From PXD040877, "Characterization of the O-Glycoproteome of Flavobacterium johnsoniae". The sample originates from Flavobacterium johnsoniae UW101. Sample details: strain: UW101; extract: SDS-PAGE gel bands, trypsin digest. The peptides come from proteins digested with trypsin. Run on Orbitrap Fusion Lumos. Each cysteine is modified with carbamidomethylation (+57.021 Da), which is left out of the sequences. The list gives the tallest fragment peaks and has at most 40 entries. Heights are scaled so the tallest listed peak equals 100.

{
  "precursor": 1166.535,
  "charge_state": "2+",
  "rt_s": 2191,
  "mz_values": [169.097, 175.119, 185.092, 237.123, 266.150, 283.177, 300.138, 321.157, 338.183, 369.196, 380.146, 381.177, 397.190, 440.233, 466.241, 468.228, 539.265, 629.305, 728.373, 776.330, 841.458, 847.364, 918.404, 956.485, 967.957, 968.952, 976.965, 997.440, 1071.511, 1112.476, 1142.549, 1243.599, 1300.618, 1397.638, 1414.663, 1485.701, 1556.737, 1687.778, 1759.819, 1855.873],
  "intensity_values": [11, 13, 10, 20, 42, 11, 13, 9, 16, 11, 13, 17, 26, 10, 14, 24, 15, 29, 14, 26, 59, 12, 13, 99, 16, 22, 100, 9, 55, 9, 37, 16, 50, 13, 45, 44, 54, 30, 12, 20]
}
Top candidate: TYDPPAMAANGTAN[Deamidated]DIVYQYR
Est. probability: 0.99
Calculated mass: 2331.0478 Da
Explained intensity: 91%
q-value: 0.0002
Protein match: RemA (remA, A5FLS4)
Species: Flavobacterium johnsoniae
Stretches of unproven order: T1-D3, P5-A6
Ions assigned:
* 169.097 = internal-PA
* 175.119 = y1
* 237.123 = a2
* 266.150 = internal-PPA
* 300.138 = internal-PAM
* 321.157 = y2-17
* 338.183 = y2
* 380.146 = b3
* 381.177 = internal-DPPA
* 397.190 = internal-PPAM
* 466.241 = y3
* 468.228 = internal-PPAMA
* 539.265 = internal-PPAMAA
* 629.305 = y4
* 728.373 = y5
* 776.330 = b7
* 841.458 = y6
* 847.364 = b8
* 918.404 = b9
* 956.485 = y7
* 967.957 = y18-18^2
* 976.965 = y18^2
* 1071.511 = y8
* 1142.549 = y9
* 1243.599 = y10
* 1300.618 = y11
* 1397.638 = y12-17
* 1414.663 = y12
* 1485.701 = y13
* 1556.737 = y14
* 1687.778 = y15
* 1855.873 = y17